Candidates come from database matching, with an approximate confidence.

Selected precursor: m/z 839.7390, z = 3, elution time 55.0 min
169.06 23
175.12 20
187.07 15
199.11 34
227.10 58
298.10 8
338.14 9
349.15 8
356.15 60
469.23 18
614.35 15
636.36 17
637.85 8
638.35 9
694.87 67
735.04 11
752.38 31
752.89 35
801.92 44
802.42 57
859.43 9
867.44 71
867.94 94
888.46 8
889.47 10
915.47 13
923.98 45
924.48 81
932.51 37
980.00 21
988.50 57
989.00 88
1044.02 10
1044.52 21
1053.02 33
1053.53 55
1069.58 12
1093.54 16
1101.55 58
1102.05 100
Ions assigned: y1 at 175.12, y5 at 636.36, y8 at 932.51, y10++ at 637.85, y11++ at 694.87, y12++ at 752.38, y13++ at 801.92, y14++ at 867.44, y15++ at 923.98, y16++ at 988.50, y17++ at 1053.02, y18++ at 1101.55, b2 at 187.07, y16-NH3++ at 980.00, y17-H2O++ at 1044.02, y17-NH3++ at 1044.52, b2-H2O at 169.06, b3-H2O at 298.10, internal EP-CO at 199.11, internal EP at 227.10, internal EPE-H2O at 338.14, internal EPE at 356.15, internal PEEL at 469.23, y10++ isotope at 638.35, y12++ isotope at 752.89, y13++ isotope at 802.42, y14++ isotope at 867.94, y15++ isotope at 924.48, y16++ isotope at 989.00, y17++ isotope at 1053.53, y18++ isotope at 1102.05
Proposed peptide: EGEPEELMVDNWRPAQPLHNR (prob. 99%)
Elemental formula: C108H165N33O35S
Calculated mass: 2516.1867 Da
Intensity explained: 93%
Bonds covered: 13 of 20
Order not fixed by the main ion series: E1-G2, W12-R13, P14-Q16, P17-N20

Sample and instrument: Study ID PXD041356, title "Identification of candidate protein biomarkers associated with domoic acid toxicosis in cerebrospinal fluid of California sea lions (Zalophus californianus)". Species sampled: Zalophus californianus. Proteomics of cerebrospinal fluid from stranded California sea lions to find candidate biomarkers of domoic acid toxicosis. Animals were grouped as acute toxicosis (n=8), chronic toxicosis (n=19) or no toxicosis (n=13), with 40 post-mortem CSF samples analysed label-free. Recorded for this sample: material: cerebrospinal fluid; setting: stranded animals in rehabilitation, collected post-mortem. Cleavage enzyme: trypsin. Data were collected on Orbitrap Fusion Lumos.